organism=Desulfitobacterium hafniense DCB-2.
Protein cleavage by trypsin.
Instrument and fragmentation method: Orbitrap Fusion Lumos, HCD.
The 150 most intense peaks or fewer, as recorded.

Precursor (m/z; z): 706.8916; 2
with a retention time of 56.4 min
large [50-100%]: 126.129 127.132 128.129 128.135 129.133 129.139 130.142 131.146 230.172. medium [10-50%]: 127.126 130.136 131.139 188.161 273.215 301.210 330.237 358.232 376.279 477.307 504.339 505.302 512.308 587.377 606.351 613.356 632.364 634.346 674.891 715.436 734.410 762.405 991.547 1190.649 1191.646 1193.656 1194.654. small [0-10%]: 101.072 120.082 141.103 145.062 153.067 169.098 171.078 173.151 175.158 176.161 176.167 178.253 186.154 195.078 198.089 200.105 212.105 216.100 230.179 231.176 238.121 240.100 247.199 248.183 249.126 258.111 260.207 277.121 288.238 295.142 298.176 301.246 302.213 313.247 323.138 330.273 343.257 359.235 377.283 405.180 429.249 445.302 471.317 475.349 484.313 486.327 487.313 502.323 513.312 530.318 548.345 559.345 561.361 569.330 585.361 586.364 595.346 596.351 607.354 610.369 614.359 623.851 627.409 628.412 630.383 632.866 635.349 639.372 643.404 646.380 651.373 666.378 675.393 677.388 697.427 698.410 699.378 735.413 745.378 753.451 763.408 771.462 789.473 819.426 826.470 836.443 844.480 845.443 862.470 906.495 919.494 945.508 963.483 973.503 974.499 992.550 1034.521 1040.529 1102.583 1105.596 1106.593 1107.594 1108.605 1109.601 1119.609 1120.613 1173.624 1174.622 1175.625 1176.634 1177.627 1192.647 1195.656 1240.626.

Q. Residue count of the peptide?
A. 7 amino acid residues.

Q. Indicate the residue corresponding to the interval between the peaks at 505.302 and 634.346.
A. The spacing comes out at 129.044. That corresponds to glutamate (E), residue mass 129.043.

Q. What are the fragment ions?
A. 101.072 is imm. Q, 120.082 is imm. F, 126.129 is tag reporter, 127.126 is tag reporter, 127.132 is tag reporter, 128.129 is tag reporter, 128.135 is tag reporter, 129.133 is tag reporter, 129.139 is tag reporter, 130.136 is tag reporter, 130.142 is tag reporter, 131.139 is tag reporter, 131.146 is tag reporter, 230.172 is intact tag, 231.176 is intact tag 13C, 330.237 is a1, 358.232 is b1, 359.235 is b1 13C, 376.279 is y1, 377.283 is y1 13C, 405.180 is internal FEQ, 477.307 is a2, 486.327 is y2-H2O, 487.313 is y2-NH3, 504.339 is y2, 505.302 is b2, 587.377 is y3-CH4SO, 606.351 is a3, 607.354 is a3 13C, 634.346 is b3, 635.349 is b3 13C, 651.373 is y3, 674.891 is precursor-CH4SO++, 675.393 is precursor-CH4SO++ 13C, 715.436 is y4-CH4SO, 734.410 is a4, 735.413 is a4 13C, 745.378 is b4-NH3, 762.405 is b4, 763.408 is b4 13C, 844.480 is y5-CH4SO, 845.443 is b5-CH4SO, 973.503 is b6-CH4SO, 974.499 is b6-CH4SO 13C, 991.547 is y6-CH4SO, 992.550 is y6-CH4SO 13C

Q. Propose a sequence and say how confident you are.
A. {"[TMT6plex]-QFEQM[Oxidation]QK[TMT6plex]": "98%"}